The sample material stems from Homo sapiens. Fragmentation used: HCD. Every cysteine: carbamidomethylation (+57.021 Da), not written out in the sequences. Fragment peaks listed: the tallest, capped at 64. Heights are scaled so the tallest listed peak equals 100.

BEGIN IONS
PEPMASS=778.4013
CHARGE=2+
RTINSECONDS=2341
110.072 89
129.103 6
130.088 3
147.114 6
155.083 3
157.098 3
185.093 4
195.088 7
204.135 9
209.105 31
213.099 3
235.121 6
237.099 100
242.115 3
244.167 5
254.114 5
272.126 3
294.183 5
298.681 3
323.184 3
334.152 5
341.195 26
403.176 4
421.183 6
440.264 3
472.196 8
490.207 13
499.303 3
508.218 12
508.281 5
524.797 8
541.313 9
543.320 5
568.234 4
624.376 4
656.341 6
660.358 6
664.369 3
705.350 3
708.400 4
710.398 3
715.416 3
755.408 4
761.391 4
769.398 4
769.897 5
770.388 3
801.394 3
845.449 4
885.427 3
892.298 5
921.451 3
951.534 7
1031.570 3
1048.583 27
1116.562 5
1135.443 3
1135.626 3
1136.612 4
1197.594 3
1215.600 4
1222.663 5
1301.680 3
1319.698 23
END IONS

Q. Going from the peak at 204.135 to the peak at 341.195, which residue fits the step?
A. The gap comes to 137.060. The residue that fits is histidine (H), residue mass 137.059.

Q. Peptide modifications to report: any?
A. Yes, modified as follows: acetylation on the N-terminus.

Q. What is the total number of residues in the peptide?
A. Number of residues: 15.

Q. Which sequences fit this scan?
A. (+42.01)-GHPSSPPVVDTVHGK, 99%

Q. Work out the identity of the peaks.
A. 110.07: H immonium; 129.10: y_1-H2O; 130.09: y_1-NH3; 147.11: y_1; 157.10: int PS-CO; 185.09: int PS; 195.09: int HG; 204.14: y_2; 209.11: a_2; 235.12: int HP; 237.10: b_2; 254.11: int PSS-H2O; 272.13: int PSS; 294.18: int PPV; 323.18: y_3-H2O; 334.15: b_3; 341.20: y_3; 403.18: b_4-H2O; 421.18: b_4; 440.26: y_4; 490.21: b_5-H2O; 508.22: b_5; 508.28: int PPVVD; 524.80: y_10 2+; 541.31: y_5; 656.34: y_6; 660.36: y_13 2+; 705.35: b_14 2+; 755.41: y_7; 769.40: precursor-H2O 2+; 769.90: precursor-NH3 2+; 801.39: b_8; 951.53: y_9; 1048.58: y_10; 1135.63: y_11; 1197.59: b_12-H2O; 1215.60: b_12; 1222.66: y_12; 1301.68: y_13-H2O; 1319.70: y_13

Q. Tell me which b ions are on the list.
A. b2, b3, b4, b5, b8, b12 and b14.